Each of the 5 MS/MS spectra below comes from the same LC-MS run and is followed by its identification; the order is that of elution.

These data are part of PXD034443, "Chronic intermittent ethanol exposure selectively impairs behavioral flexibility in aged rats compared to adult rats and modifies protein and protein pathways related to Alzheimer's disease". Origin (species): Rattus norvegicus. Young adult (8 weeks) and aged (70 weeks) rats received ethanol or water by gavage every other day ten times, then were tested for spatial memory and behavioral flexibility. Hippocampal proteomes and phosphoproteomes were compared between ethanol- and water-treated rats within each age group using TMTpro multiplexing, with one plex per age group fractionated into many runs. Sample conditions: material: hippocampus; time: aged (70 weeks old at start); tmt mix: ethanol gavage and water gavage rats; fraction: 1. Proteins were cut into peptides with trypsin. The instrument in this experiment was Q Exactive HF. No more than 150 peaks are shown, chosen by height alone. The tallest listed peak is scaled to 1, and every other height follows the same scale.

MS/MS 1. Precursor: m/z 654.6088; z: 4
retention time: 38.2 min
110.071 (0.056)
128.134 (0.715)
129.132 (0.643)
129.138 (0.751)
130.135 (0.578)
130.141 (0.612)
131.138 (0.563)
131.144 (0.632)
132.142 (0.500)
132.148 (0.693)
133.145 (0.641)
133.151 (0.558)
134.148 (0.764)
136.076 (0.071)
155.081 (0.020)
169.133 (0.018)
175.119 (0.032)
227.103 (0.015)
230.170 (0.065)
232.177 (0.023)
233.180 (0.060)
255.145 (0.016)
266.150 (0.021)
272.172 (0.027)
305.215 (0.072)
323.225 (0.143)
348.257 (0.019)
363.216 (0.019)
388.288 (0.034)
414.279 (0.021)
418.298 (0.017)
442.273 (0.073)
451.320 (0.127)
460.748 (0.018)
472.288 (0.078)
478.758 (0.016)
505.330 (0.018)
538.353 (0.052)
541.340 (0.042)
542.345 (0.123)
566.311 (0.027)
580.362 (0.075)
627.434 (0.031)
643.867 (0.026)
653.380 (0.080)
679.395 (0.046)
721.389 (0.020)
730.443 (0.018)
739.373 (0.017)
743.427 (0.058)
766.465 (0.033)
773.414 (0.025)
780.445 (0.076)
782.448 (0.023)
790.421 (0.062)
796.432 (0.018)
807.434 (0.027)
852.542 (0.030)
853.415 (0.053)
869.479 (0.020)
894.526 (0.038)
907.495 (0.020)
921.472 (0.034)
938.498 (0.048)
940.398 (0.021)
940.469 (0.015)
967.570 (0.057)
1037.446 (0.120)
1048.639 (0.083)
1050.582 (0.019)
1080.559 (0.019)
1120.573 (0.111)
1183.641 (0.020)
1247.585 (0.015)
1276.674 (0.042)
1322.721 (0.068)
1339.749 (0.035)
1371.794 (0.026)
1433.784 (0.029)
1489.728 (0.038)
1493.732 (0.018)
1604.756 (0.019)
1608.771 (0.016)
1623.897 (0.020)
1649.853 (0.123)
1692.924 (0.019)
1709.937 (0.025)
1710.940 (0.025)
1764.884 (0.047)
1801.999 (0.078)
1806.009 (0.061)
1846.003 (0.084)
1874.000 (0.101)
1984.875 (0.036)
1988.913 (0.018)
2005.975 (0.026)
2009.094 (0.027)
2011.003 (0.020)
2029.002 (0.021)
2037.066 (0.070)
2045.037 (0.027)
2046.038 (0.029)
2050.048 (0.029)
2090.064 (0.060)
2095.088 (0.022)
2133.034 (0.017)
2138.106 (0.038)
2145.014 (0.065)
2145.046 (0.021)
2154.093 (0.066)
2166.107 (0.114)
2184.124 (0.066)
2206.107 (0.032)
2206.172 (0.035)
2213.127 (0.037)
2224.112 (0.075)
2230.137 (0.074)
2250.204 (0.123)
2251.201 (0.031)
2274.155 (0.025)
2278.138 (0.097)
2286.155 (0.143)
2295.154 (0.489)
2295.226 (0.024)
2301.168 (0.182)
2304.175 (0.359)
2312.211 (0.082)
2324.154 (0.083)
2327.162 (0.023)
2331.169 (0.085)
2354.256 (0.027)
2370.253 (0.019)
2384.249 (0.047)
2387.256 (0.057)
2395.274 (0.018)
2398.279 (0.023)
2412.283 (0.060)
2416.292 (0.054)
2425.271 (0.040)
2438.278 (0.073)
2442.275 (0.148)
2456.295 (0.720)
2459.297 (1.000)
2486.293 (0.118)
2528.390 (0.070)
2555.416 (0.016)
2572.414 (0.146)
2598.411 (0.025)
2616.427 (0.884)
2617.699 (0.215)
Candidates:
1. [TMTpro]-K[TMTpro]DDSERPVSSYYEK[TMTpro]	very likely
Peaks accounted for: 451.320 [y1] | 580.362 [y2] | 743.427 [y3] | 1080.559 [y6] | 1276.674 [y8] | 852.542 [b2] | 967.570 [b3] | 1183.641 [b5] | 1339.749 [b6] | 1709.937 [b10] | 363.216 [y3-18^2] | 1322.721 [b6-17] | 136.076 [immonium Y] | 305.215 [whole tag] | 128.134 [reporter ion] | 129.132 [reporter ion] | 129.138 [reporter ion] | 130.135 [reporter ion] | 130.141 [reporter ion] | 131.138 [reporter ion] | 131.144 [reporter ion] | 132.142 [reporter ion] | 132.148 [reporter ion] | 133.145 [reporter ion] | 133.151 [reporter ion] | 134.148 [reporter ion] | 1710.940 [b10+i]

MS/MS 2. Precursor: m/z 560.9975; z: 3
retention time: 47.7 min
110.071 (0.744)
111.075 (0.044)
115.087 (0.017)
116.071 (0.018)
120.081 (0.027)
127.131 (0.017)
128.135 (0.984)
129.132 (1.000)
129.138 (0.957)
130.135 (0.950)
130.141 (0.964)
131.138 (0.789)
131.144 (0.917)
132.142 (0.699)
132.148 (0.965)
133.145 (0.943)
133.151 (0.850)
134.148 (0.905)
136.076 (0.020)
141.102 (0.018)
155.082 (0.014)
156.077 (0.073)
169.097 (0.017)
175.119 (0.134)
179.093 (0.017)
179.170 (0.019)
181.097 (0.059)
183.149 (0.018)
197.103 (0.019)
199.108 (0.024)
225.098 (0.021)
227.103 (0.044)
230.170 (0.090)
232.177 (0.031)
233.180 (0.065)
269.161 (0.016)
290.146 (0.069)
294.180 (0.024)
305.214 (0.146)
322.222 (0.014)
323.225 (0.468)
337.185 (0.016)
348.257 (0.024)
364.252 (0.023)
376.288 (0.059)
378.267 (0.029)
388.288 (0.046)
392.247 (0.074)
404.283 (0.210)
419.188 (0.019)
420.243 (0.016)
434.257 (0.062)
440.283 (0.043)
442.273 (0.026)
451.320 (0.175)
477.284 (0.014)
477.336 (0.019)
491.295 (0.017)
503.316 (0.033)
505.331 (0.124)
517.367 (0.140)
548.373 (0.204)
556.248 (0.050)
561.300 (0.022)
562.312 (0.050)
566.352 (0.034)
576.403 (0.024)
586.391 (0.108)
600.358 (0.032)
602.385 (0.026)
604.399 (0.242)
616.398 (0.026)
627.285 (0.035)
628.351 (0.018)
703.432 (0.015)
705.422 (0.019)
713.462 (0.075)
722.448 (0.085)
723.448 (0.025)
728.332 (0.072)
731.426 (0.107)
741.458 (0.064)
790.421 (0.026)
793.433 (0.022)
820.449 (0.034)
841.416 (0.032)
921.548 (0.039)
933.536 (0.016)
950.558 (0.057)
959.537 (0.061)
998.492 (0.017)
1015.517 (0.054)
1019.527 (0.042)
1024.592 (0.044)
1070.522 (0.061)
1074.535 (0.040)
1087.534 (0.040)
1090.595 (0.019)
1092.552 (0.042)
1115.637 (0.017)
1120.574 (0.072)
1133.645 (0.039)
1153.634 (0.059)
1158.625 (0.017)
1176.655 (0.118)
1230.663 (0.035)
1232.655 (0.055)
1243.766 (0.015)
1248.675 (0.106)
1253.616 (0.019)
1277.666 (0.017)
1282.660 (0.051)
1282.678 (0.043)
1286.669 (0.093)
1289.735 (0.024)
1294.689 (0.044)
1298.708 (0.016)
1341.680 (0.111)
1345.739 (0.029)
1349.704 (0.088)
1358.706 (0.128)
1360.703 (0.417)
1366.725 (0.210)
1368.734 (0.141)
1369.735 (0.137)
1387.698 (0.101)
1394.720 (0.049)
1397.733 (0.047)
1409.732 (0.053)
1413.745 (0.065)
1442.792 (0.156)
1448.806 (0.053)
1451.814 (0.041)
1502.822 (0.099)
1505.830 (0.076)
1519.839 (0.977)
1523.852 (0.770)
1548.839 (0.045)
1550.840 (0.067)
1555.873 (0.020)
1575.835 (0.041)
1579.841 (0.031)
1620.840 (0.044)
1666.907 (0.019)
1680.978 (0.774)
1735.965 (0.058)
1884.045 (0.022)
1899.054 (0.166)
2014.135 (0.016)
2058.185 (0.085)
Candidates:
1. [TMTpro]-SLPELDRDK[TMTpro]	very likely
Peaks accounted for: 451.320 [y1] | 566.352 [y2] | 722.448 [y3] | 950.558 [y5] | 1176.655 [y7] | 1289.735 [y8] | 392.247 [b1] | 505.331 [b2] | 602.385 [b3] | 731.426 [b4] | 959.537 [b6] | 1115.637 [b7] | 1230.663 [b8] | 705.422 [y3-17] | 820.449 [y4-17] | 933.536 [y5-17] | 364.252 [a1] | 477.336 [a2] | 703.432 [a4] | 1680.978 [prec] | 305.214 [whole tag] | 127.131 [reporter ion] | 128.135 [reporter ion] | 129.132 [reporter ion] | 129.138 [reporter ion] | 130.135 [reporter ion] | 130.141 [reporter ion] | 131.138 [reporter ion] | 131.144 [reporter ion] | 132.142 [reporter ion] | 132.148 [reporter ion] | 133.145 [reporter ion] | 133.151 [reporter ion] | 134.148 [reporter ion] | 723.448 [y3+i]

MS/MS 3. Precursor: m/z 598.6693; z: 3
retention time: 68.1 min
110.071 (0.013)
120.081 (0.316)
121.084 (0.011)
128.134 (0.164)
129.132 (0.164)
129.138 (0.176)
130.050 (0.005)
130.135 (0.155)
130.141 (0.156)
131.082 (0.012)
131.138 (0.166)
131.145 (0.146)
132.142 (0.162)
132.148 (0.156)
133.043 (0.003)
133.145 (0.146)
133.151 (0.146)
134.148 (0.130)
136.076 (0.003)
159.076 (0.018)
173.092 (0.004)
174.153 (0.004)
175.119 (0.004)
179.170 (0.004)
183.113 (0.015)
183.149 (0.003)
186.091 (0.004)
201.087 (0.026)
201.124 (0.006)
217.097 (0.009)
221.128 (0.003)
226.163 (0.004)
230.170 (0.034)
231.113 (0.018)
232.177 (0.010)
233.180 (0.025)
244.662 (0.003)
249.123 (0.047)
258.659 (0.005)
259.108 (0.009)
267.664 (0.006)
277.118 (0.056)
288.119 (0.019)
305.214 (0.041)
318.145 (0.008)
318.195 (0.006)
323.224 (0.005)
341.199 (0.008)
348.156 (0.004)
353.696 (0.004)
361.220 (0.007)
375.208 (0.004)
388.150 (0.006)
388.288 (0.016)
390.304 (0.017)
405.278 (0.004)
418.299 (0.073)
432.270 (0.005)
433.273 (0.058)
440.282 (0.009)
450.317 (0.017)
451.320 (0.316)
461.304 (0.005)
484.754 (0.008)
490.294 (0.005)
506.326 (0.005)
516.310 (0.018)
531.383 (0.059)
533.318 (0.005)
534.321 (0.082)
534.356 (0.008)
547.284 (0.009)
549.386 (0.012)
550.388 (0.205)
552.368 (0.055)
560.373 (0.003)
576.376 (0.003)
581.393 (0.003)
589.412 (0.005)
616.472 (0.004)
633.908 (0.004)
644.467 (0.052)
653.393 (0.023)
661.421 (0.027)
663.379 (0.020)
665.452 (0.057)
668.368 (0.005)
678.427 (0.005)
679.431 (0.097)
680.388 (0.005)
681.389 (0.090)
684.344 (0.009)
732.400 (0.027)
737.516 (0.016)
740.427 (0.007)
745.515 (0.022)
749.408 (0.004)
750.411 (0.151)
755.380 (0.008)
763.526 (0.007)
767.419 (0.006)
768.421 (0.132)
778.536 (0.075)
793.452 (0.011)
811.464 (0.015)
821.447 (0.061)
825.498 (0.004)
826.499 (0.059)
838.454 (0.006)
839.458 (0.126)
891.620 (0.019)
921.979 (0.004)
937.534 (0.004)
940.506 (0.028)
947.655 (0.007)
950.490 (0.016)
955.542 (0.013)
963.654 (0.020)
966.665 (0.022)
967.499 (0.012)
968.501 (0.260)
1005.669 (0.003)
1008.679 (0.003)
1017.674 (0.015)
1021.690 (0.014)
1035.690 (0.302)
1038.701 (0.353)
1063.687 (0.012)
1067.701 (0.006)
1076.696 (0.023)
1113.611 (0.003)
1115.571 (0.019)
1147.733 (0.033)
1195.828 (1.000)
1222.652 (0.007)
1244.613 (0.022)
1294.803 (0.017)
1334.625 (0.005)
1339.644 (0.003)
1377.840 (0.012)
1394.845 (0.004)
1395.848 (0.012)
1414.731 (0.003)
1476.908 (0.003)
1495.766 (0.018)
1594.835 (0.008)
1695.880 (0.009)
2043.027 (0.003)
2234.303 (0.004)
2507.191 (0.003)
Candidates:
1. [TMTpro]-QTFSAEFEVK[TMTpro]	near certain
Peaks accounted for: 451.320 [y1] | 226.163 [y1^2] | 550.388 [y2] | 679.431 [y3] | 826.499 [y4] | 955.542 [y5] | 1113.611 [y7] | 433.273 [b1] | 534.321 [b2] | 681.389 [b3] | 768.421 [b4] | 839.458 [b5] | 968.501 [b6] | 1115.571 [b7] | 1244.613 [b8] | 661.421 [y3-18] | 937.534 [y5-18] | 516.310 [b2-18] | 663.379 [b3-18] | 750.411 [b4-18] | 821.447 [b5-18] | 950.490 [b6-18] | 405.278 [a1] | 506.326 [a2] | 653.393 [a3] | 740.427 [a4] | 811.464 [a5] | 940.506 [a6] | 131.082 [int. SA-28] | 159.076 [int. SA] | 173.092 [int. AE-28] | 201.087 [int. AE] | 221.128 [int. TF-28] | 231.113 [int. TF-18] | 249.123 [int. TF] | 259.108 [int. EF-18] | 277.118 [int. EF] | 288.119 [int. SAE] | 348.156 [int. AEF] | 120.081 [immonium F] | 305.214 [whole tag] | 128.134 [reporter ion] | 129.132 [reporter ion] | 129.138 [reporter ion] | 130.135 [reporter ion] | 130.141 [reporter ion] | 131.138 [reporter ion] | 131.145 [reporter ion] | 132.142 [reporter ion] | 132.148 [reporter ion] | 133.145 [reporter ion] | 133.151 [reporter ion] | 134.148 [reporter ion] | 121.084 [immonium F+i]

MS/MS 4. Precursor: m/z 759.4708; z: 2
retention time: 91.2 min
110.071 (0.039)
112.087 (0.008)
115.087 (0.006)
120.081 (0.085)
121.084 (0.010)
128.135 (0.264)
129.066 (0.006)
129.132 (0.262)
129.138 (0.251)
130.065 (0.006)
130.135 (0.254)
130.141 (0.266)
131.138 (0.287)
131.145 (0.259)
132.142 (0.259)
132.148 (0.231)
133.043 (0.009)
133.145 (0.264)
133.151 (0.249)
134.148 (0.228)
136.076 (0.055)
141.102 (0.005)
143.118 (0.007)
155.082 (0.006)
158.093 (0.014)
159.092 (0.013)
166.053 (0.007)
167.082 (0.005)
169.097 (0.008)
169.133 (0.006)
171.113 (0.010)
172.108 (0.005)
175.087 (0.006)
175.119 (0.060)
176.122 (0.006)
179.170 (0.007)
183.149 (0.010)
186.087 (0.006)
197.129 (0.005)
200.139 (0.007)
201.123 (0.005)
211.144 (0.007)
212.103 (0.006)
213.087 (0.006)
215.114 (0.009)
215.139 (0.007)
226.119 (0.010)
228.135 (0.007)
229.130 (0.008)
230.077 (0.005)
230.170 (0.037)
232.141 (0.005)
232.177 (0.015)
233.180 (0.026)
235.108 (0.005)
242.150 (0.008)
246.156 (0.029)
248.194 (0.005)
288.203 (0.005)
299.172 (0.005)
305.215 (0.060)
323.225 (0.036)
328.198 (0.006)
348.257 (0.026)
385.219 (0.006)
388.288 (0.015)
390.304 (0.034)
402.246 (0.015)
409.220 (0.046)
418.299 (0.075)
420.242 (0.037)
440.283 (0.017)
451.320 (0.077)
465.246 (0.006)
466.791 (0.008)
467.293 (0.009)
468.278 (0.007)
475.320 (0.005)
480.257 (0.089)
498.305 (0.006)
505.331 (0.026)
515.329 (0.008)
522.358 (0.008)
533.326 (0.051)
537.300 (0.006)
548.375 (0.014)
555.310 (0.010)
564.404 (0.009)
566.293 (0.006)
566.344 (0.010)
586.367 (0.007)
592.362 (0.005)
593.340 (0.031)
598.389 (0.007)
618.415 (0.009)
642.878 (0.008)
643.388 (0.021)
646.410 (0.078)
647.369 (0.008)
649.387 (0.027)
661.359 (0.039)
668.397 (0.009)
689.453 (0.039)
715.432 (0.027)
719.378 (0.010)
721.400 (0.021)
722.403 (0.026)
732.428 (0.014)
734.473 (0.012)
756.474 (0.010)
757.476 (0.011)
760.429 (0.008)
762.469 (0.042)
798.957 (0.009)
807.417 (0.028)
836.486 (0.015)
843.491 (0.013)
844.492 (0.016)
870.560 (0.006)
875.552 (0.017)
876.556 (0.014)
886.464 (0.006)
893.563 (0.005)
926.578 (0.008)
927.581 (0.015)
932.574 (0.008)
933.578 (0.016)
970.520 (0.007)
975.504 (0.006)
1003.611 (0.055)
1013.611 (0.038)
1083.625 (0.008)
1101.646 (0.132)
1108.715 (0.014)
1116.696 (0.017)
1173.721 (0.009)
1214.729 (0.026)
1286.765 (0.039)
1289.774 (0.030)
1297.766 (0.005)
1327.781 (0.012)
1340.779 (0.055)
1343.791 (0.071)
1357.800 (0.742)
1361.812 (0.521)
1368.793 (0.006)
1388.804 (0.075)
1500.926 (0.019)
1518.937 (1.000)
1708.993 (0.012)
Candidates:
1. [TMTpro]-LSSGILGAIGLGR	very likely
Peaks accounted for: 175.119 [y1] | 232.141 [y2] | 402.246 [y4] | 515.329 [y5] | 586.367 [y6] | 643.388 [y7] | 756.474 [y8] | 926.578 [y10] | 1013.611 [y11] | 418.299 [b1] | 505.331 [b2] | 592.362 [b3] | 649.387 [b4] | 762.469 [b5] | 875.552 [b6] | 932.574 [b7] | 1003.611 [b8] | 1116.696 [b9] | 1173.721 [b10] | 158.093 [y1-17] | 215.114 [y2-17] | 328.198 [y3-17] | 385.219 [y4-17] | 498.305 [y5-17] | 1083.625 [y12-17] | 390.304 [a1] | 734.473 [a5] | 112.087 [immonium R-17] | 305.215 [whole tag] | 128.135 [reporter ion] | 129.132 [reporter ion] | 129.138 [reporter ion] | 130.135 [reporter ion] | 130.141 [reporter ion] | 131.138 [reporter ion] | 131.145 [reporter ion] | 132.142 [reporter ion] | 132.148 [reporter ion] | 133.145 [reporter ion] | 133.151 [reporter ion] | 134.148 [reporter ion] | 176.122 [y1+i] | 876.556 [b6+i]

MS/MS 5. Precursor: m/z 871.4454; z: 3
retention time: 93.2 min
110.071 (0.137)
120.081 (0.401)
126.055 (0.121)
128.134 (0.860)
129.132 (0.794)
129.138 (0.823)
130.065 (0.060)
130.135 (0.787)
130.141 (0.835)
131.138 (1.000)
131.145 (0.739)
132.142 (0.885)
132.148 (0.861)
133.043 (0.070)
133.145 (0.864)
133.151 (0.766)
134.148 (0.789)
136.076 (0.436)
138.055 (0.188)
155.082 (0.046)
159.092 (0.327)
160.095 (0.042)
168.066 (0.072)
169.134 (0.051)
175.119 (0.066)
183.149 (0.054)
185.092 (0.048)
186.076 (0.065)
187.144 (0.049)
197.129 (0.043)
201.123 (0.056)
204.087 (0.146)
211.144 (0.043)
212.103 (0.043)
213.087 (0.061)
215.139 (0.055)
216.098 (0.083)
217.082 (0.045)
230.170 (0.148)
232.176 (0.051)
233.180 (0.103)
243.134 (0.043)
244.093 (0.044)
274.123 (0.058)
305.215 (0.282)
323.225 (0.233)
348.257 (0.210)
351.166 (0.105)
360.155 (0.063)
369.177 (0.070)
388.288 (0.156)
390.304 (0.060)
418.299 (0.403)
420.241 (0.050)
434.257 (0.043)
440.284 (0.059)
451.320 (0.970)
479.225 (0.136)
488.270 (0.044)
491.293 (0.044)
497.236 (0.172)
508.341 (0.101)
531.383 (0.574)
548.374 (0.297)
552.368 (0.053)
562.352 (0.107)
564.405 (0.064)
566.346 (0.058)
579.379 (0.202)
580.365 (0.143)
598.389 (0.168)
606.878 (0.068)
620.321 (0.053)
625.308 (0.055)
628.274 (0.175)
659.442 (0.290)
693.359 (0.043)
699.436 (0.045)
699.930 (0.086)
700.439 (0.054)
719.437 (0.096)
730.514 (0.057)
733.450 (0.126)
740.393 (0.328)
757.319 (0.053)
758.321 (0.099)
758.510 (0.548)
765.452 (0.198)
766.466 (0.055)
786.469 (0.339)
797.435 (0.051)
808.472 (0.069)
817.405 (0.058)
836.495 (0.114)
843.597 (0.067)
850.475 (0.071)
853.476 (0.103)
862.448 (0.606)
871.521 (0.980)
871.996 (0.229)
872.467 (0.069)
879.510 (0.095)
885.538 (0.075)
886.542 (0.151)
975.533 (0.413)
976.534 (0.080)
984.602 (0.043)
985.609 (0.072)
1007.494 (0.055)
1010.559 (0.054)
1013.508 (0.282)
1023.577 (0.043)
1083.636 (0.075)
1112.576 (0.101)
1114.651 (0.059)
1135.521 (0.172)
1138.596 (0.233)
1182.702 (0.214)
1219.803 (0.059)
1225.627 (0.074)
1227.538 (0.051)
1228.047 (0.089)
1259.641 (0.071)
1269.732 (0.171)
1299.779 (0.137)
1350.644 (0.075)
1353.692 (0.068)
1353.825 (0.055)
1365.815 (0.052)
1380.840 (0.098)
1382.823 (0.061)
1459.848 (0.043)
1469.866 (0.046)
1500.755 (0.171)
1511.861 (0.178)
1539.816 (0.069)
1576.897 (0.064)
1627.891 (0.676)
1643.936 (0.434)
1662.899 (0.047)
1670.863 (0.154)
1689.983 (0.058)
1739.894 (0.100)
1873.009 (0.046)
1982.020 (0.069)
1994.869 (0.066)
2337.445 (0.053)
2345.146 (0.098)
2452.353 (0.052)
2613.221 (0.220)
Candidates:
1. [TMTpro]-EEGLELYSQFVC[Carbamidomethyl]LC[Carbamidomethyl]EK[TMTpro]	near certain
Peaks accounted for: 451.320 [y1] | 580.365 [y2] | 740.393 [y3] | 853.476 [y4] | 1013.508 [y5] | 1112.576 [y6] | 1259.641 [y7] | 434.257 [b1] | 620.321 [b3] | 862.448 [b5] | 975.533 [b6] | 1138.596 [b7] | 1225.627 [b8] | 1353.692 [b9] | 1500.755 [b10] | 562.352 [y2-18] | 120.081 [immonium F] | 133.043 [immonium C(cam)] | 136.076 [immonium Y] | 305.215 [whole tag] | 128.134 [reporter ion] | 129.132 [reporter ion] | 129.138 [reporter ion] | 130.135 [reporter ion] | 130.141 [reporter ion] | 131.138 [reporter ion] | 131.145 [reporter ion] | 132.142 [reporter ion] | 132.148 [reporter ion] | 133.145 [reporter ion] | 133.151 [reporter ion] | 134.148 [reporter ion] | 976.534 [b6+i]